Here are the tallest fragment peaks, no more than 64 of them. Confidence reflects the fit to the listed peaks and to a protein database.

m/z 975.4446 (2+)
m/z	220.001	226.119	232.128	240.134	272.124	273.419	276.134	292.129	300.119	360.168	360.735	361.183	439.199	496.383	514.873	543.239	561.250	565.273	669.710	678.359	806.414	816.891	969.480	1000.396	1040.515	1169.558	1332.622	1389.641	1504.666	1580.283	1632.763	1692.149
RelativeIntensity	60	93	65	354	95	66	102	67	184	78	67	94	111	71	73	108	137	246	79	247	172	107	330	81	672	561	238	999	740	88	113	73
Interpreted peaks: 292.129 [int(YQ)]; 300.119 [b3-H2O]; 361.183 [y3]; 543.239 [b5-H2O]; 561.250 [b5]; 565.273 [y5]; 678.359 [y6]; 806.414 [y7]; 816.891 [y14++]; 969.480 [y8]; 1040.515 [y9]; 1169.558 [y10]; 1332.622 [y11]; 1389.641 [y12]; 1504.666 [y13]; 1632.763 [y14]
Top hit: STEKDGYEAYQLGFGER
Posterior probability: 99%
Mods: none
Elemental formula: C85H124N22O31
Calculated mass: 1948.8803 Da
Share of listed intensity explained: 76%
Taxon: Chlorobaculum tepidum
Order not fixed by the main ion series: S1-E3, G13-F14, G15-R17

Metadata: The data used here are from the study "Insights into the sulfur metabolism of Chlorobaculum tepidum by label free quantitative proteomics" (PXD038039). Organism(s): Chlorobaculum tepidum TLS. Sample details: material: whole cell lysate; time: 40 hours post incubation. Digestion: trypsin. Fragmentation method: HCD.